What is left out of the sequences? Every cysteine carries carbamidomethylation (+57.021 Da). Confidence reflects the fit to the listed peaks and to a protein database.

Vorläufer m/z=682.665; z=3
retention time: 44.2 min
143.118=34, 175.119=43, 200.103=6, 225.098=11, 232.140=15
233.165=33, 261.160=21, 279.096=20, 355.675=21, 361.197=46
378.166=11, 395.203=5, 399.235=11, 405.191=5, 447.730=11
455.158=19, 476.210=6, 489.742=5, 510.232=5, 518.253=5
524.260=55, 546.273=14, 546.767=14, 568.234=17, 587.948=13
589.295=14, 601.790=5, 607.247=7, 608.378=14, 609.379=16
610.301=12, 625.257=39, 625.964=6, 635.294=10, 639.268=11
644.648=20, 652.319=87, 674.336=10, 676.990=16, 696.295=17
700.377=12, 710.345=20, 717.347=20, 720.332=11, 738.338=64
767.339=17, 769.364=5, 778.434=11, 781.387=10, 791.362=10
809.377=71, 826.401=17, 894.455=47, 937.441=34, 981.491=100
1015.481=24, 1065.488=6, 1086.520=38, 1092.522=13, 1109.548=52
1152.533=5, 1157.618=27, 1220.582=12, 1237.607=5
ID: GISHDDIAQQSK[+114.0429]QYWR (confident, 99%)
PTMs: a diglycine remnant of ubiquitin on K12
Elemental formula: C88H132N28O29
Theoretical neutral mass: 2044.9715 Da
Explained intensity: 66%
Cleavages seen: 13 of 15
Taxon: Mus musculus
Labelled peaks:
175.12: y1 +R
361.20: y2 +W
524.26: y3 +Y
652.32: y4 +Q
894.46: y5 +K[+114.0429]
447.73: y5^2+
981.49: y6 +S
1109.55: y7 +Q
1237.61: y8 +Q
826.40: y12^2+
625.96: y14^3+ +SH
395.20: b4
510.23: b5 +D
625.26: b6 +D
738.34: b7 +I
809.38: b8 +A
405.19: b8^2+
937.44: b9 +Q
1065.49: b10 +Q
1152.53: b11 +S
635.29: y4-NH3
1092.52: y7-NH3
546.27: y7-H2O^2+
546.77: y7-NH3^2+
1220.58: y8-NH3
610.30: y8-H2O^2+
607.25: b6-H2O
720.33: b7-H2O
791.36: b8-H2O
143.12: a2
710.35: a7
781.39: a8
676.99: p-NH3^3+
200.10: int AQ
225.10: int SH

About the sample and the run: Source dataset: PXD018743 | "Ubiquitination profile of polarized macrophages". The biological material was derived from Mus musculus. The study profiles protein ubiquitination in mouse macrophages polarized by different stimuli. Macrophages treated with PBS (control), LPS (pro-inflammatory) or IL-4 (alternative stimulation) were subjected to ubiquitin-remnant (K-ε-GG) peptide enrichment and label-free LC-MS/MS, one run per condition. Sample conditions: material: macrophages; treatment: vehicle (PBS); extract: K-ε-GG ubiquitin remnant peptide enrichment. The peptides come from proteins digested with trypsin. The instrument in this experiment was Q Exactive; ions were fragmented by HCD.